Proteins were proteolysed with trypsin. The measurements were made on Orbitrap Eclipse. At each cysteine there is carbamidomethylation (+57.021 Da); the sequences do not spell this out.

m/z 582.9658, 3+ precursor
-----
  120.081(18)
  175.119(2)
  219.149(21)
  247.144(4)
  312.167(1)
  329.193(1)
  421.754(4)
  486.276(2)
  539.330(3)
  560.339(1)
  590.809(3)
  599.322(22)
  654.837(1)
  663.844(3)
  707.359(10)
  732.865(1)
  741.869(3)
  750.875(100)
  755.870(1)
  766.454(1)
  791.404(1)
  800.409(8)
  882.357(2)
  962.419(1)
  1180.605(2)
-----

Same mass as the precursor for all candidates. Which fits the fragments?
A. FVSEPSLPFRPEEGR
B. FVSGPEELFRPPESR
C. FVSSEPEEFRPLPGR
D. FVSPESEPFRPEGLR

Choice C (FVSSEPEEFRPLPGR).

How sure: very strong
Explained peaks: Imm-F (120.081); y1 (175.119); a2 (219.149); b2 (247.144); y3-17 (312.167); y3 (329.193); y7^2 (421.754); y8^2 (486.276); y5 (539.330); y10-17^2 (590.809); y10^2 (599.322); y11-18^2 (654.837); y11^2 (663.844); y12^2 (707.359); y13-18^2 (741.869); y13^2 (750.875); y14-18^2 (791.404); y14^2 (800.409); y10-17 (1180.605)